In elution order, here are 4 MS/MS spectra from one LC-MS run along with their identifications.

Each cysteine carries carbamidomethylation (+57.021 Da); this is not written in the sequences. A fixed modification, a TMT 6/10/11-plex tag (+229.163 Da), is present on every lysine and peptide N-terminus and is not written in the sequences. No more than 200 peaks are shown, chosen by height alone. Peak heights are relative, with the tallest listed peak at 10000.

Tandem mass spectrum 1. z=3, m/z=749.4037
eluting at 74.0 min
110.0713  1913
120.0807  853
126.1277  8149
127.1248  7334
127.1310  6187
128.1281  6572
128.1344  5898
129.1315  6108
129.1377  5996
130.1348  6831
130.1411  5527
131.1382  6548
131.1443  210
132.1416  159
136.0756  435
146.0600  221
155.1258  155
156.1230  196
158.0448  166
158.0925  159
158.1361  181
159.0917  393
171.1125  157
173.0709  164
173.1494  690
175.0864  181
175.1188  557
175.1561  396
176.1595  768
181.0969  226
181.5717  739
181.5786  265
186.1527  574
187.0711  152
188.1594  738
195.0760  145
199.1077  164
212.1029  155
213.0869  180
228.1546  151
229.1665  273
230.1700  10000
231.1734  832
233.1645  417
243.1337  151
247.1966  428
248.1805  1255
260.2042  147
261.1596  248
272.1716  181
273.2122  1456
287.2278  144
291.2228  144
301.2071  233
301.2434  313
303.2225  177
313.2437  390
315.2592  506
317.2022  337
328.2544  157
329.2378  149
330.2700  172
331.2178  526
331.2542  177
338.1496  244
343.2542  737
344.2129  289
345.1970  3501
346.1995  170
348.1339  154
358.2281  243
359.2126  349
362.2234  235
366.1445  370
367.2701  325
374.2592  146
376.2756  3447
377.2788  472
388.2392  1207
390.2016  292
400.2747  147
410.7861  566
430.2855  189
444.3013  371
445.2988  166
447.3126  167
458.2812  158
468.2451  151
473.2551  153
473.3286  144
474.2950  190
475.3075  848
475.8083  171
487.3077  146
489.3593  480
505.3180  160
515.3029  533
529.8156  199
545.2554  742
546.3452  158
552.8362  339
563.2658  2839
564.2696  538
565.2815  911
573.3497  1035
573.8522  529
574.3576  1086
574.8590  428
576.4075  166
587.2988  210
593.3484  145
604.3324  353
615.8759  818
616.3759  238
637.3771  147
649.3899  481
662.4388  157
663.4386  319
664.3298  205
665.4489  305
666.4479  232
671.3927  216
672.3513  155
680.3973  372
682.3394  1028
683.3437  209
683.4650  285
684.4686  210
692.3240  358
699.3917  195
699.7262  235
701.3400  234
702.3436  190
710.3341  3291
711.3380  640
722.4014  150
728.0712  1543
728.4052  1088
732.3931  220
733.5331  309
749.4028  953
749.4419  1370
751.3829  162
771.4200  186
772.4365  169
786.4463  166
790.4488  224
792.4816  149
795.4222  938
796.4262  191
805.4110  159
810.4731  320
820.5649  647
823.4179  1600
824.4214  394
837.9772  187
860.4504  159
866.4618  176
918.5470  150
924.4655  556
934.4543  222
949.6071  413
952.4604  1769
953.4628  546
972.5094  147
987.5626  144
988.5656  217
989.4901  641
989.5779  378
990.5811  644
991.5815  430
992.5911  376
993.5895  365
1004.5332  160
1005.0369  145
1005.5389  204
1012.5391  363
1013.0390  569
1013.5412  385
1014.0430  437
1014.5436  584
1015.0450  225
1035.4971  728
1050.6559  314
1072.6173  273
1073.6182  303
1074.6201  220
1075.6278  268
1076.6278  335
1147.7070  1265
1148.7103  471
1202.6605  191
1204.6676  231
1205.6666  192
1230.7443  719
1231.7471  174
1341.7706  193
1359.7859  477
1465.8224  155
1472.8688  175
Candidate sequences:
1. DW[Dioxidation]FIEM[Oxidation]PTESKK, very likely
Precursor mass error: -0.7 ppm
Explained intensity: 71%
Bonds covered: 11 of 11
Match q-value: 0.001
Fragment matches:
- 376.2756: y1
- 733.5331: y2
- 367.2701: y2(2+)
- 820.5649: y3
- 410.7861: y3(2+)
- 949.6071: y4
- 475.3075: y4(2+)
- 1050.6559: y5
- 1147.7070: y6
- 574.3576: y6(2+)
- 345.1970: b1
- 563.2658: b2
- 710.3341: b3
- 823.4179: b4
- 952.4604: b5
- 1230.7443: y7-CH4SO
- 1359.7859: y8-CH4SO
- 1472.8688: y9-CH4SO
- 545.2554: b2-H2O
- 692.3240: b3-H2O
- 805.4110: b4-H2O
- 934.4543: b5-H2O
- 1035.4971: b6-CH4SO
- 317.2022: a1
- 682.3394: a3
- 795.4222: a4
- 924.4655: a5
- 728.0712: precursor-CH4SO(3+)
- 749.4028: precursor(3+)
- 390.2016: internal FIE
- 772.4365: internal PTESK
- 120.0807: F immonium
- 159.0917: W immonium
- 230.1700: tag ion
- 126.1277: tag reporter
- 127.1248: tag reporter
- 127.1310: tag reporter
- 128.1281: tag reporter
- 128.1344: tag reporter
- 129.1315: tag reporter
- 129.1377: tag reporter
- 130.1348: tag reporter
- 130.1411: tag reporter
- 131.1382: tag reporter
- 131.1443: tag reporter
- 132.1416: tag reporter iso1
- 231.1734: tag ion iso1
- 346.1995: b1 iso1
- 377.2788: y1 iso1
- 475.8083: y4(2+) iso1
- 564.2696: b2 iso1
- 574.8590: y6(2+) iso1
- 683.3437: a3 iso1
- 711.3380: b3 iso1
- 728.4052: precursor-CH4SO(3+) iso1
- 796.4262: a4 iso1
- 824.4214: b4 iso1
- 953.4628: b5 iso1
- 1148.7103: y6 iso1
- 1231.7471: y7-CH4SO iso1

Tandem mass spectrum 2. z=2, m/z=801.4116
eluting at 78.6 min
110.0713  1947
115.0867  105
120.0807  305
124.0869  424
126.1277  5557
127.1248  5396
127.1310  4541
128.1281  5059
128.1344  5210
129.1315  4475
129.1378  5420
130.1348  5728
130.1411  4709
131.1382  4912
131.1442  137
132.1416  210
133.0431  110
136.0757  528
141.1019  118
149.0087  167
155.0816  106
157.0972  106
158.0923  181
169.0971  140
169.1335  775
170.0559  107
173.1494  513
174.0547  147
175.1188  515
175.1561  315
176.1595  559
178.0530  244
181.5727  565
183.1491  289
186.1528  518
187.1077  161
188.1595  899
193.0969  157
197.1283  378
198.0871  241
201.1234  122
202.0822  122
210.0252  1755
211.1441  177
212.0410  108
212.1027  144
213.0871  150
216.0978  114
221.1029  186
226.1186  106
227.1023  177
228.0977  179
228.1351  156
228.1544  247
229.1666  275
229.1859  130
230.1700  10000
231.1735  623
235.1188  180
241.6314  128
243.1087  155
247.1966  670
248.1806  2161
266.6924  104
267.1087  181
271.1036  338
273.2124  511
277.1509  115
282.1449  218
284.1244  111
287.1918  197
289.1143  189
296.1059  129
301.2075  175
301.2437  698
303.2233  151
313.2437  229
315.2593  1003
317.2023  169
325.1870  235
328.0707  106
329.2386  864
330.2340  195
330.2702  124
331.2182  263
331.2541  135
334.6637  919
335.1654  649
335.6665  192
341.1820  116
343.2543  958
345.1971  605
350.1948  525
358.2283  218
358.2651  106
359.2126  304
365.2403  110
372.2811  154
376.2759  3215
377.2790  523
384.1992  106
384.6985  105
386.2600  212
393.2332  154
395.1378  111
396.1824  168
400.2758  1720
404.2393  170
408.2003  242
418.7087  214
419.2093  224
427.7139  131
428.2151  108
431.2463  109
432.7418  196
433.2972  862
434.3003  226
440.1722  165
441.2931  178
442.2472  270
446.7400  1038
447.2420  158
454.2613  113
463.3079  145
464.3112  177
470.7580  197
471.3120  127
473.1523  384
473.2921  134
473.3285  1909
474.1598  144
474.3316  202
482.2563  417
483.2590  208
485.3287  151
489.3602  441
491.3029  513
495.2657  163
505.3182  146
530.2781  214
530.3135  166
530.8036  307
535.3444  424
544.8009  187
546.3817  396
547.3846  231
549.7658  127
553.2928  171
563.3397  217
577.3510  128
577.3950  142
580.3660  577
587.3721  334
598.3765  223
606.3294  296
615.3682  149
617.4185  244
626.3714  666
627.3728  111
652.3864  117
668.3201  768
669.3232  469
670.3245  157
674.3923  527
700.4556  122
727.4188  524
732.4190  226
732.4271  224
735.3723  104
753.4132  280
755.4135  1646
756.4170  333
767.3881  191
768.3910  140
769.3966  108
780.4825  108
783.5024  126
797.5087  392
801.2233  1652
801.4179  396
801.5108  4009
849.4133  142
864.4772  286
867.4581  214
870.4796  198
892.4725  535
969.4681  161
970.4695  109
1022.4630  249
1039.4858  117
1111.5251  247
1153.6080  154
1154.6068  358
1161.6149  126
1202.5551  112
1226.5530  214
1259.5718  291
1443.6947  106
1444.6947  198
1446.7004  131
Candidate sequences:
1. IGYW[Trp->Kynurenin]NEDDK, very likely
Precursor mass error: -3.3 ppm
Explained intensity: 57%
Bonds covered: 8 of 8
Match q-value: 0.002
Fragment matches:
- 376.2759: y1
- 491.3029: y2
- 606.3294: y3
- 735.3723: y4
- 849.4133: y5
- 1039.4858: y6
- 1202.5551: y7
- 1259.5718: y8
- 343.2543: b1
- 400.2758: b2
- 563.3397: b3
- 753.4132: b4
- 867.4581: b5
- 1111.5251: b7
- 1226.5530: b8
- 358.2651: y1-H2O
- 473.2921: y2-H2O
- 1022.4630: y6-NH3
- 315.2593: a1
- 372.2811: a2
- 535.3444: a3
- 801.4179: precursor(2+)
- 136.0757: Y immonium
- 230.1700: tag ion
- 126.1277: tag reporter
- 127.1248: tag reporter
- 127.1310: tag reporter
- 128.1281: tag reporter
- 128.1344: tag reporter
- 129.1315: tag reporter
- 129.1378: tag reporter
- 130.1348: tag reporter
- 130.1411: tag reporter
- 131.1382: tag reporter
- 131.1442: tag reporter
- 132.1416: tag reporter iso1
- 231.1735: tag ion iso1
- 377.2790: y1 iso1

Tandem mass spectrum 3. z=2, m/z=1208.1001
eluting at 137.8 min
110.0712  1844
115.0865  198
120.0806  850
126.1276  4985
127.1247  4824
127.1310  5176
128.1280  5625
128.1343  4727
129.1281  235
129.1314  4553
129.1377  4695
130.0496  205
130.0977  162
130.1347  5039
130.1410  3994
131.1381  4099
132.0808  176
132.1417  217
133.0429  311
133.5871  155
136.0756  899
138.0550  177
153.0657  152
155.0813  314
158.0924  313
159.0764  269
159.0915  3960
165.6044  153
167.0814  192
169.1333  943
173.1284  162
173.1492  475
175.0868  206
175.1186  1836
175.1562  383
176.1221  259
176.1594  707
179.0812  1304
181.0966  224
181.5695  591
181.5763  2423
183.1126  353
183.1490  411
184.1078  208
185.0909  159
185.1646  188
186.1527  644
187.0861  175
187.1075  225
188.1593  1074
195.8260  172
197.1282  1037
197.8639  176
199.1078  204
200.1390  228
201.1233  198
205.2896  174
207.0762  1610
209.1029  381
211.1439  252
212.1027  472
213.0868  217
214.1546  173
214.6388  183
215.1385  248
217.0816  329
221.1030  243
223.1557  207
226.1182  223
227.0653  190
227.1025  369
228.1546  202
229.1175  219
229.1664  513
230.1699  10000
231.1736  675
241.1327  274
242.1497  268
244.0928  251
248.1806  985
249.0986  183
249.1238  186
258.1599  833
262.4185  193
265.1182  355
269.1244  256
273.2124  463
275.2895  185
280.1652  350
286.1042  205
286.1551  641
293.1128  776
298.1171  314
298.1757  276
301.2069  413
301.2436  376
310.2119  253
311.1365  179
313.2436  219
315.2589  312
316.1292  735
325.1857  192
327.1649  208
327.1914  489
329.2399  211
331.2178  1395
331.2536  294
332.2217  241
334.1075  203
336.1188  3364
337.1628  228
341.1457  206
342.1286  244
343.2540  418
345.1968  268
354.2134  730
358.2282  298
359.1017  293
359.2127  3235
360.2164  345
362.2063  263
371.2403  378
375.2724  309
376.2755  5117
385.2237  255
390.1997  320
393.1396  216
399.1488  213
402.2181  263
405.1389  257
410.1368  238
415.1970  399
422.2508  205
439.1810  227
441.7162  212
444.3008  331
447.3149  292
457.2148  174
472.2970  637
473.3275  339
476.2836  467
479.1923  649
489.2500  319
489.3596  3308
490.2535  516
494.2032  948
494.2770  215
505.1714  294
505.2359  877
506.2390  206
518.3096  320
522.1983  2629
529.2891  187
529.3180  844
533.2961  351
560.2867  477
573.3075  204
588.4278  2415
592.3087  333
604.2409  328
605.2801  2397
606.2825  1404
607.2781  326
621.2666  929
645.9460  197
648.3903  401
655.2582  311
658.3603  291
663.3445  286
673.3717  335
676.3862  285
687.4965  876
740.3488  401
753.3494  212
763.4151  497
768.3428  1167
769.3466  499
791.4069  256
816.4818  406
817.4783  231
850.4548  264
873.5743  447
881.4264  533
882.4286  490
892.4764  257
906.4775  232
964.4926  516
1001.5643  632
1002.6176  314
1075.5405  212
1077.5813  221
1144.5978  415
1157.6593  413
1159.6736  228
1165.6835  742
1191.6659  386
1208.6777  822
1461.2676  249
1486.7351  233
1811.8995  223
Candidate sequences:
1. EMDYICSELTQPVTFPVR with an M+1 precursor, near certain
Explained intensity: 49%
Bonds covered: 9 of 17
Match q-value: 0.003
Fragment matches:
- 175.1186: y1
- 371.2403: y3
- 518.3096: y4
- 1157.6593: y10
- 359.2127: b1
- 490.2535: b2
- 605.2801: b3
- 768.3428: b4
- 881.4264: b5
- 158.0924: y1-NH3
- 354.2134: y3-NH3
- 331.2178: a1
- 740.3488: a4
- 120.0806: F immonium
- 133.0429: C(cam) immonium
- 136.0756: Y immonium
- 230.1699: tag ion
- 126.1276: tag reporter
- 127.1247: tag reporter
- 127.1310: tag reporter
- 128.1280: tag reporter
- 128.1343: tag reporter
- 129.1281: tag reporter
- 129.1314: tag reporter
- 129.1377: tag reporter
- 130.1347: tag reporter
- 130.1410: tag reporter
- 131.1381: tag reporter
- 132.1417: tag reporter iso1
- 176.1221: y1 iso1
- 231.1736: tag ion iso1
- 332.2217: a1 iso1
- 360.2164: b1 iso1
- 606.2825: b3 iso1
- 769.3466: b4 iso1
- 882.4286: b5 iso1

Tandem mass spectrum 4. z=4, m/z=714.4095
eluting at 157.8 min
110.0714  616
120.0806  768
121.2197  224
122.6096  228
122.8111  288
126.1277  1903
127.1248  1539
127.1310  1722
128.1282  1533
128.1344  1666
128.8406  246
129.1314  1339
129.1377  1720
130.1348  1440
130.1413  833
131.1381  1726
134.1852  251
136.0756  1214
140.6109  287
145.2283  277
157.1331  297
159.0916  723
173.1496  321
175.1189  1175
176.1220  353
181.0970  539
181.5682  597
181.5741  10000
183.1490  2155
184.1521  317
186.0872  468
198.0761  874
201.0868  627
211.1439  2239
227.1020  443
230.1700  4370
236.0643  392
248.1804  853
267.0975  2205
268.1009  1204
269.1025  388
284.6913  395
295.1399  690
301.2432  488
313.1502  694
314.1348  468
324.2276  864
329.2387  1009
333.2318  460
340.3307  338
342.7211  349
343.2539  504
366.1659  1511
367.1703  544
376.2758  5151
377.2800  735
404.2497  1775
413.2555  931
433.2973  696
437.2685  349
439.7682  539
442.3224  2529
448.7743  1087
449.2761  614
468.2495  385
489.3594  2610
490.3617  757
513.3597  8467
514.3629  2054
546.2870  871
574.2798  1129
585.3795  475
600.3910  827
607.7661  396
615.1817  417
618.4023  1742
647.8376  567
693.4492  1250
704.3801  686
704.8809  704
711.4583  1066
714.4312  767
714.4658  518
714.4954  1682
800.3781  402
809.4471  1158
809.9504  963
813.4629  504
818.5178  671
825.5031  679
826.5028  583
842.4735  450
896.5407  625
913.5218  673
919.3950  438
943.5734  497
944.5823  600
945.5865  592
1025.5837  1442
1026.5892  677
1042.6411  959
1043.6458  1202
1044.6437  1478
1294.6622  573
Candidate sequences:
1. VIAPTNAEVLPILPEPESLELK, carrying an aluminium ion in place of three protons (+23.958 Da) at an undetermined site, very likely
Fragment matches:
- 376.2758: y1
- 489.3594: y2
- 618.4023: y3
- 818.5178: y5
- 1294.6622: y9
- 647.8376: y9(2+)
- 704.3801: y10(2+)
- 809.4471: y12(2+)
- 329.2387: b1
- 442.3224: b2
- 513.3597: b3
- 711.4583: b5
- 825.5031: b6
- 896.5407: b7
- 1025.5837: b8
- 600.3910: y3-H2O
- 693.4492: b5-H2O
- 301.2432: a1
- 295.1399: internal PTN-H2O
- 313.1502: internal PTN
- 314.1348: internal PES
- 324.2276: internal LPI
- 574.2798: internal PILPE[Cation:Al]
- 230.1700: tag ion
- 126.1277: tag reporter
- 127.1248: tag reporter
- 127.1310: tag reporter
- 128.1282: tag reporter
- 128.1344: tag reporter
- 129.1314: tag reporter
- 129.1377: tag reporter
- 130.1348: tag reporter
- 130.1413: tag reporter
- 131.1381: tag reporter
- 377.2800: y1 iso1
- 490.3617: y2 iso1
- 514.3629: b3 iso1
- 704.8809: y10(2+) iso1
- 809.9504: y12(2+) iso1
- 826.5028: b6 iso1
- 1026.5892: b8 iso1

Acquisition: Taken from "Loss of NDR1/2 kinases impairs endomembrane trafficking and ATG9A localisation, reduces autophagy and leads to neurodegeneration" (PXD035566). Organism: Mus musculus. The study asks how loss of the kinases NDR1 and NDR2 in neurons affects brain proteostasis, endocytosis and autophagy. Hippocampi from five neuron-specific Ndr1/2 double knockout mice and five control littermates at postnatal day 20 were TMT 10-plex labelled and analysed for total proteome and phosphoproteome. Only two runs are deposited: one high-pH fraction of the total proteome acquired with two fragmentation methods. The sample: strain: C57BL/6J background; material: hippocampus; time: postnatal day 20; extract: total proteome (phospho-enrichment flow-through), high-pH reversed-phase fraction; tmt mix: 5 control and 5 Ndr1/2 double knockout hippocampi; fraction: high-pH fraction 4. Proteins were cut into peptides with trypsin. Instrument: Orbitrap Eclipse, HCD.